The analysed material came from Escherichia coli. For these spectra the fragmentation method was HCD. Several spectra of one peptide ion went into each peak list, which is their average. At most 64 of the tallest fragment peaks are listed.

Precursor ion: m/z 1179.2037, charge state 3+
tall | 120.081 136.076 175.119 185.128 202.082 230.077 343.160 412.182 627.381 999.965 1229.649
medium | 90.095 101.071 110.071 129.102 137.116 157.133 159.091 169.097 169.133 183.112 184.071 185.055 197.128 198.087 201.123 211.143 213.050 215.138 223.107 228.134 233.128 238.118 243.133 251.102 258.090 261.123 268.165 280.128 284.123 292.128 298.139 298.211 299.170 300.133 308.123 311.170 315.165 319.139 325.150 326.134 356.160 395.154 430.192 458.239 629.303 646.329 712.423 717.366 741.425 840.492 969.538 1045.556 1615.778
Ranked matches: {"NDLSYAGNFLNMMFS[GG]TPC[Carbamidomethyl]EPYEVNPILER": 0.90}
Modified residues: a diglycine remnant of ubiquitin on S15 and carbamidomethylation on C18
Calculated mass: 3534.5894 Da
Protein: Citrate synthase (gltA, P0ABH7)
Location: 190-218
Species: Escherichia coli
Stretches of unproven order: N1-D2, Y5-T16, P17-E19, P20-Y21, P25-E28
Peaks accounted for:
m/z 175.119: y1
m/z 627.381: y5
m/z 741.425: y6
m/z 840.492: y7
m/z 969.538: y8
m/z 1229.649: y10
m/z 1615.778: y13
m/z 230.077: b2
m/z 343.160: b3
m/z 430.192: b4
m/z 213.050: b2-NH3
m/z 325.150: b3-H2O
m/z 326.134: b3-NH3
m/z 412.182: b4-H2O
m/z 202.082: a2
m/z 315.165: a3
m/z 183.112: int(LS-H2O)
m/z 201.123: int(LS)
m/z 211.143: int(PI)
m/z 215.138: int(LE-CO)
m/z 223.107: int(SY-CO)
m/z 228.134: int(LN)
m/z 233.128: int(PY-CO)
m/z 243.133: int(LE)
m/z 251.102: int(SY)
m/z 258.090: int(PC[Carbamidomethyl])
m/z 261.123: int(PY)
m/z 292.128: int(YAG)
m/z 311.170: int(VNP)
m/z 319.139: int(GNF)
m/z 120.081: Imm-F
m/z 136.076: Imm-Y